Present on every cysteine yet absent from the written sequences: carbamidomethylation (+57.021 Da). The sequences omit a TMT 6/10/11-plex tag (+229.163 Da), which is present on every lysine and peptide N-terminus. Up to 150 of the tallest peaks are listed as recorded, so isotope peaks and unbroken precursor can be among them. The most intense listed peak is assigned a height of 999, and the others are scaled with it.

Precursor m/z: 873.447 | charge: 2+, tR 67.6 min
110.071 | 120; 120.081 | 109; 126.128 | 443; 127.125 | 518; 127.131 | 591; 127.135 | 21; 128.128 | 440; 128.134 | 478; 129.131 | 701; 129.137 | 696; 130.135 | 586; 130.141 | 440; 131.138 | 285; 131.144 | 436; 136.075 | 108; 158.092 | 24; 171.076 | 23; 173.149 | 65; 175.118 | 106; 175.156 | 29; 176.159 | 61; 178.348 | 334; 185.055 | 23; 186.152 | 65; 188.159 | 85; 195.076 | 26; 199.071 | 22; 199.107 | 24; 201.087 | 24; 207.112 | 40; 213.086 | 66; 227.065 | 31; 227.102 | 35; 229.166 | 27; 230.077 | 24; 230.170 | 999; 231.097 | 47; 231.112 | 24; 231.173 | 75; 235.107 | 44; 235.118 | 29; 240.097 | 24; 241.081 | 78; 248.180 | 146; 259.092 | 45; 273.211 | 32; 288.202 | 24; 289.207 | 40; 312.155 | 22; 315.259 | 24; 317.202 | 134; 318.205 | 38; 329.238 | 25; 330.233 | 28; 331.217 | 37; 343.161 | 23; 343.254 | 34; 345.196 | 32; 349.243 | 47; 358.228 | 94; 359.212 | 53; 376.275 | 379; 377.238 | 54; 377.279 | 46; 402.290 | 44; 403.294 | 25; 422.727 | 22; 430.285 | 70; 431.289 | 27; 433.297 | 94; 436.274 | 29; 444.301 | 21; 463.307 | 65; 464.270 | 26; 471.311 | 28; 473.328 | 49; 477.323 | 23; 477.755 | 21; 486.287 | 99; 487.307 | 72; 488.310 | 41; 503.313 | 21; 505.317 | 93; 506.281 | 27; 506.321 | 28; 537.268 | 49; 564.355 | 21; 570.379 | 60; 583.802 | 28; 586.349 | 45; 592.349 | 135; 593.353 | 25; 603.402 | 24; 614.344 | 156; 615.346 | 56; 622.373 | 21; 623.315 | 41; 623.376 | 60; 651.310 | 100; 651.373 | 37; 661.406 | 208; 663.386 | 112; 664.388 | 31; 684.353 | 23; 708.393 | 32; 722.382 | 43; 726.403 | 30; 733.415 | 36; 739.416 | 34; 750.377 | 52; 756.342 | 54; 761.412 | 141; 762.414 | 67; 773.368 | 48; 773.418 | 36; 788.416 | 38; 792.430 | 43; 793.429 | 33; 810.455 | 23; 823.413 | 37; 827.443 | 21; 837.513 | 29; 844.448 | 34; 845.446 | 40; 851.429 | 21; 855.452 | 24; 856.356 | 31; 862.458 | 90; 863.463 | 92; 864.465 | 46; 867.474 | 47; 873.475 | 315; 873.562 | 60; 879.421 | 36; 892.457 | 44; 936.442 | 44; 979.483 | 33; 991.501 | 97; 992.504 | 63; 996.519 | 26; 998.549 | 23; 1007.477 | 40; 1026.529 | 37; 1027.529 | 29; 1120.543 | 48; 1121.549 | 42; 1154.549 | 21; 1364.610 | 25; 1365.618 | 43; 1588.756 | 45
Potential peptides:
  FCNVEGAFESK (near certain)
Chemical formula: C72[13C]8H122N16[15N]2O23S; Theoretical neutral mass: 1744.8860 Da; Intensity explained: 57%; Backbone bonds with an ion: 10 of 10; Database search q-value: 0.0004; Measured neutral mass: 1744.879 Da; Residues the ladder does not order: none
What each peak is:
230.170	tag ion
129.131	reporter ion
129.137	reporter ion
127.131	reporter ion
130.135	reporter ion
127.125	reporter ion
128.134	reporter ion
126.128	reporter ion
128.128	reporter ion
130.141	reporter ion
131.144	reporter ion
376.275	y1
131.138	reporter ion
592.349	y3
120.081	immonium F
651.310	b3
231.173	tag ion+i
463.307	y2
377.238	b1
750.377	b4
537.268	b2
867.474	y6
349.243	a1
377.279	y1+i
936.442	b6
722.382	a4
623.315	a3
1007.477	b7
879.421	b5
739.416	y4
979.483	y7-NH3
996.519	y7
593.353	y3+i
810.455	y5
851.429	a5
127.135	reporter ion
1154.549	b8

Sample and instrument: The study's record names Homo sapiens and Mus musculus. The sample: material: patient-derived xenograft tumor; clinical group: ER-positive breast cancer; fraction: 04. The enzyme used for digestion was trypsin. These are HCD spectra acquired on LTQ Orbitrap.